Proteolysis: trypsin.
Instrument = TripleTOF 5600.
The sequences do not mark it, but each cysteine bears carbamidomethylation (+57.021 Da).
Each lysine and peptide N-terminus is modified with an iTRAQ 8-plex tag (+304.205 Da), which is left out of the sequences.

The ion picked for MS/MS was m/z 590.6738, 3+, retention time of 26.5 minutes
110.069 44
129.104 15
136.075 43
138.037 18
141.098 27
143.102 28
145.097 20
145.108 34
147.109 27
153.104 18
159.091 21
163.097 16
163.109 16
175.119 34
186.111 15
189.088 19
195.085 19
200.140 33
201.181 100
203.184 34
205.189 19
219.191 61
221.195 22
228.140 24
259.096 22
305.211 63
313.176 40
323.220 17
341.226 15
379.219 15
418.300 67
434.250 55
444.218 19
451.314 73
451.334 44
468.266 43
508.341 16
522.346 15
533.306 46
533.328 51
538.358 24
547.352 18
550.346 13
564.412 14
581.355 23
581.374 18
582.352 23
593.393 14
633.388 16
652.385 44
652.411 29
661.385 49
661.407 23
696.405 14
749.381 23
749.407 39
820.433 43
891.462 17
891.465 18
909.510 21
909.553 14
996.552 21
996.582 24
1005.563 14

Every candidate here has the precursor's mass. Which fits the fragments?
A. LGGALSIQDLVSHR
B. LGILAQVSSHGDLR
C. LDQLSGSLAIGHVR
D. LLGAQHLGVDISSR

(C)
Number of matched b and y ions: 2 for A, 2 for B, 10 for C and 2 for D.

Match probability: 99%
Marked peaks:
| m/z | ion |
|---|---|
| 175.119 | y1 |
| 468.266 | y4 |
| 581.355 | y5 |
| 652.385 | y6 |
| 909.510 | y9 |
| 996.552 | y10 |
| 418.300 | b1 |
| 533.328 | b2 |
| 661.385 | b3 |
| 1005.563 | b7 |
| 633.388 | a3 |
| 110.069 | Imm-H |
| 305.211 | whole tag |